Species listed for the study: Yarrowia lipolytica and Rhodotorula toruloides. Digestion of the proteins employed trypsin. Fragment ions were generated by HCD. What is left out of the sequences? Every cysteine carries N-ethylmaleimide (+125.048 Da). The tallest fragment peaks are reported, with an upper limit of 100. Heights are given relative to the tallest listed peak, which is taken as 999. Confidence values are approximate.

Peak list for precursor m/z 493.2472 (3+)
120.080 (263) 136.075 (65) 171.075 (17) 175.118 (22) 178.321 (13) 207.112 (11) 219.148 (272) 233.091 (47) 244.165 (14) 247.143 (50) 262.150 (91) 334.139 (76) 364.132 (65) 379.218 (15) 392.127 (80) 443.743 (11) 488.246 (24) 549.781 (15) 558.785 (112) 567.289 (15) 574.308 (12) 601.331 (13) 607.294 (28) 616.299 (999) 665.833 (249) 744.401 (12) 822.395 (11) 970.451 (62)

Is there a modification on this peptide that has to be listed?
No, none.

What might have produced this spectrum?
- FVDETERLPESR (firm)

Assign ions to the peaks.
immonium F = 120.080, y1 = 175.118, a2 = 219.148, b2 = 247.143, y2 = 262.150, y6^2 = 379.218, y7^2 = 443.743, y4 = 488.246, y9-H2O^2 = 549.781, y9^2 = 558.785, y5 = 601.331, y10-H2O^2 = 607.294, y10^2 = 616.299, y11^2 = 665.833